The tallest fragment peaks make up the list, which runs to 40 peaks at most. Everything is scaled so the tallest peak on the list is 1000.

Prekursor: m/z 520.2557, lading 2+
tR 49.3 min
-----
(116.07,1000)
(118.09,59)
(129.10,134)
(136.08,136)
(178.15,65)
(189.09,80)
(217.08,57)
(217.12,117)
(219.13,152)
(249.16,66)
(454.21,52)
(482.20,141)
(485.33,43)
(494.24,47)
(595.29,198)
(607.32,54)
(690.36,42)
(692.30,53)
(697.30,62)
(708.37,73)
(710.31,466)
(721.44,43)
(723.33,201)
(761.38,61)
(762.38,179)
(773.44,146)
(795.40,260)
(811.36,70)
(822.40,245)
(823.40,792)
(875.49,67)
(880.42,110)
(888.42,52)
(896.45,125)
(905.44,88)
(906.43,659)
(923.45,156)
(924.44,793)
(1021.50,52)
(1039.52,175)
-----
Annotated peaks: y1 +P = 116.07, y2 +T = 217.12, b2 +SE = 217.08, b5 +GAH = 482.20, b6 +L = 595.29, b7 +D = 710.31, b8 +I = 823.40, b9 +T = 924.44, b7-18 = 692.30, b9-18 = 906.43, a2 = 189.09, a5 = 454.21, a8 = 795.40, a9 = 896.45
ID: SEGAHLDITP [near certain, 99%]
Calculated monoisotopic mass: 1038.4982 Da
Backbone bonds with an ion: 6 of 9
Precursor neutral mass: 1038.497 Da
Stretches of unproven order: S1-E2, G3-H5

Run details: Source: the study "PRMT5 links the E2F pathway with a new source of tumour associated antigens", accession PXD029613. Derived from Homo sapiens. HLA class I complexes immunoprecipitated with W6/32 antibody, eluted with acetic acid, peptides separated on ProSwift RP-1S into two pooled fractions (even/odd), label-free, Orbitrap Fusion Lumos. Prep note: protease digestion skipped. The instrument was Orbitrap Fusion Lumos.